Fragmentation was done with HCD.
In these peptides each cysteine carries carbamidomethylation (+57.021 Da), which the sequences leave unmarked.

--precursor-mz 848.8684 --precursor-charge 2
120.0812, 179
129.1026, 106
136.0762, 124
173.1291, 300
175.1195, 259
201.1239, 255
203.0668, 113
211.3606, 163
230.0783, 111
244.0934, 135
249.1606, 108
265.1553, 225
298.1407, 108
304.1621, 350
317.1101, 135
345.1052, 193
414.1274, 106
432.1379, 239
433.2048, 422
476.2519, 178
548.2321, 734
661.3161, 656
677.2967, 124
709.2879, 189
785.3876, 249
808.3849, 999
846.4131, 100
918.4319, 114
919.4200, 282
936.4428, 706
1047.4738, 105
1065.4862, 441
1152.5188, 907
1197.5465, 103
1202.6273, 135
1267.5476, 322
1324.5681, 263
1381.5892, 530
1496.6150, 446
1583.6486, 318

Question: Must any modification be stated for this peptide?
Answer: No modifications to list.

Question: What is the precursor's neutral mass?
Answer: By the relation M = (m/z − 1.00728) × 2, M is 1695.722 Da.

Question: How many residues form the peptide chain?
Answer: 15 amino acid residues.

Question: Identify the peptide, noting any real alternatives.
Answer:
1. ISDGGDSEQFIDEER (85%)
2. ISDGGDSEQFLDEER (15%)

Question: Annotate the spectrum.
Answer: imm. F = 120.0812; a2 = 173.1291; y1 = 175.1195; b2 = 201.1239; int SD = 203.0668; int DGG = 230.0783; b3-H2O = 298.1407; y2 = 304.1621; int SDGG = 317.1101; int DGGD = 345.1052; y3 = 433.2048; y4 = 548.2321; y5 = 661.3161; y6 = 808.3849; y7-H2O = 918.4319; y7-NH3 = 919.4200; y7 = 936.4428; y8-H2O = 1047.4738; y8 = 1065.4862; y9 = 1152.5188; y10 = 1267.5476; y11 = 1324.5681; y12 = 1381.5892; y13 = 1496.6150; y14 = 1583.6486

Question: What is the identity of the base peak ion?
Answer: m/z 808.3849 represents y6, namely the last 6 residues (FIDEER), charge 1+.

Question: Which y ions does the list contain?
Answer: y1, y2, y3, y4, y5, y6, y7, y8, y9, y10, y11, y12, y13 and y14.

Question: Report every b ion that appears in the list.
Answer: b2.

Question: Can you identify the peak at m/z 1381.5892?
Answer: The peak at m/z 1381.5892 is the ion y12, which here means the last 12 residues (GGDSEQFIDEER), charge 1+.